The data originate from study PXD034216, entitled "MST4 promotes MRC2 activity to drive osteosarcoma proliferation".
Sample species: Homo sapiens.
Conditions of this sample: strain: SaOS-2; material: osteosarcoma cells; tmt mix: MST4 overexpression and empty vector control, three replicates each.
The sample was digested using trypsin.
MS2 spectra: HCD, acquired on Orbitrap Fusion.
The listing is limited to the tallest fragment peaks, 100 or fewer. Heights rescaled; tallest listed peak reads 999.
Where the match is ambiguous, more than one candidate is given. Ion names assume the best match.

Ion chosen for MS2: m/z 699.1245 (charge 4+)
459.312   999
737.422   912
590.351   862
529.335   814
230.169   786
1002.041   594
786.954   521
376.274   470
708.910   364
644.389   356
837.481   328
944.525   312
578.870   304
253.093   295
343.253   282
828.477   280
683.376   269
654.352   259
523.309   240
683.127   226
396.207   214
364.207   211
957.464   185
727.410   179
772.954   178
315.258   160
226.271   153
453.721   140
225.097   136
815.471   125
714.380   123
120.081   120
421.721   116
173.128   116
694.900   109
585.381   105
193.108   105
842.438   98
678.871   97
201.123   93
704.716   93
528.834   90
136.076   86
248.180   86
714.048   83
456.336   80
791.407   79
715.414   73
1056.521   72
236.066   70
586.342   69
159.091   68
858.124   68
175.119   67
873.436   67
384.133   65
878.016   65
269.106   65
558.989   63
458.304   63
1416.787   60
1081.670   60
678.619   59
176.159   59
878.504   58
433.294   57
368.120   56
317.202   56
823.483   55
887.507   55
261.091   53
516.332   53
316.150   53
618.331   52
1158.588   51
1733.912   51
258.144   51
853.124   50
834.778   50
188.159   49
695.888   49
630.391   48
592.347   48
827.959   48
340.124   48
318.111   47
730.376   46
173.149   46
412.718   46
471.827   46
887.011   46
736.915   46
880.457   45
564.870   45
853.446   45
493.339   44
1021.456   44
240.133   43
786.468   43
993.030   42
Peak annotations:
| m/z | ion |
|---|---|
| 376.274 | y1 +K(tmt) |
| 523.309 | y2 +M(ox) |
| 654.352 | y3 +M |
| 791.407 | y4 +H |
| 396.207 | y4++ |
| 453.721 | y5++ +D |
| 1021.456 | y6 +D |
| 343.253 | b1 +(tmt)-I |
| 456.336 | b2 +I |
| 585.381 | b3 +E |
| 471.827 | b4++ +K(tmt) |
| 529.335 | b5++ +D |
| 578.870 | b6++ +V |
| 644.389 | b7++ +M |
| 708.910 | b8++ +E |
| 737.422 | b9++ +G |
| 786.954 | b10++ +V |
| 837.481 | b11++ +T |
| 887.011 | b12++ +V |
| 944.525 | b13++ +D |
| 1002.041 | b14++ +D |
| 714.048 | b15+++ +H |
| 459.312 | y2-CH4SO |
| 590.351 | y3-CH4SO |
| 727.410 | y4-CH4SO |
| 364.207 | y4-CH4SO++ |
| 842.438 | y5-CH4SO |
| 421.721 | y5-CH4SO++ |
| 957.464 | y6-CH4SO |
| 828.477 | b11-H2O++ |
| 878.504 | b12-NH3++ |
| 993.030 | b14-H2O++ |
| 315.258 | a1 |
| 683.127 | p-CH4SO++++ |
| 173.128 | internal VT-CO |
| 201.123 | internal VT |
| 225.097 | internal DH-CO |
| 240.133 | internal GVT-H2O |
| 253.093 | internal DH |
| 258.144 | internal GVT |
| 261.091 | internal ME |
| 269.106 | internal HM |
| 316.150 | internal TVD |
| 318.111 | internal MEG |
| 368.120 | internal DDH |
| 384.133 | internal DHM |
| 715.414 | internal IEK(tmt)D |
| 230.169 | cleaved tag |
| 683.376 | p-CH4SO++++ isotope |
| 714.380 | b15+++ isotope |
| 887.507 | b12++ isotope |
Potential peptides:
* (tmt)-IIEK(tmt)DVMEGVTVDDHMM(ox)K(tmt) (prob. 0.98)
PTMs: a TMT 6/10/11-plex tag on the N-terminus, a TMT 6/10/11-plex tag on K4, oxidation on M17 and a TMT 6/10/11-plex tag on K18
Calculated monoisotopic mass: 2792.4731 Da
Bond coverage: 17 of 17
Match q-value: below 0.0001
Taxon: Homo sapiens
Measured neutral mass: 2792.469 Da